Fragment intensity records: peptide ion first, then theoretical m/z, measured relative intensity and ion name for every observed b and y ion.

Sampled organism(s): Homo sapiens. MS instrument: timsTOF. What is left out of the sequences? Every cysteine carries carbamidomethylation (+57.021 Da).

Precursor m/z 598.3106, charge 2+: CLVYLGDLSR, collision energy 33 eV
274.122; 35 b2 / 373.190; 42 b3
375.235; 39 y3 / 490.262; 53 y4
547.283; 42 y5 / 660.367; 24 y6
823.431; 100 y7 / 922.499; 88 y8
934.470; 75 b8 / 1035.583; 72 y9

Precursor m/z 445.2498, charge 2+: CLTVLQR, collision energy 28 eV
375.170; 47 b3 / 416.262; 72 y3
515.330; 35 y4 / 587.322; 13 b5
616.378; 100 y5 / 729.462; 31 y6

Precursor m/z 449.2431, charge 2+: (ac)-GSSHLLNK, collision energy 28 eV
374.240; 22 y3 / 411.162; 66 b4
487.324; 54 y4 / 524.246; 63 b5
624.383; 33 y5 / 637.330; 100 b6
711.415; 15 y6 / 751.373; 34 b7

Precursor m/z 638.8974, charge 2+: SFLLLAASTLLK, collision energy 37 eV
235.108; 25 b2 / 260.197; 63 y2
348.192; 15 b3 / 373.281; 29 y3
461.276; 42 b4 / 474.329; 60 y4
561.361; 79 y5 / 574.360; 47 b5
632.398; 57 y6 / 703.435; 27 y7
716.434; 27 b7 / 816.519; 100 y8
929.603; 20 y9 / 1042.687; 25 y10

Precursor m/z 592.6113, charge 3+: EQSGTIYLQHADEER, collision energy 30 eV
345.140; 25 b3 / 378.667; 47 y6^2+
433.204; 43 y3 / 442.696; 5 y7^2+
499.239; 38 y8^2+ / 548.231; 17 y4
580.770; 100 y9^2+ / 619.268; 40 y5
637.312; 36 y10^2+ / 687.836; 68 y11^2+
716.347; 10 y12^2+ / 756.327; 96 y6
759.863; 79 y13^2+ / 884.386; 25 y7
997.470; 45 y8 / 1160.533; 51 y9

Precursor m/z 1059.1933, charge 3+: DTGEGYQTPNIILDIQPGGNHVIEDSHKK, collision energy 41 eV
372.188; 45 y6^2+ / 403.146; 44 b4
460.167; 51 b5 / 499.299; 49 y4
623.231; 45 b6 / 709.363; 100 y13^2+
751.289; 45 b7 / 852.337; 44 b8
856.452; 37 y7 / 1057.074; 72 y19^2+
1162.621; 58 y21^2+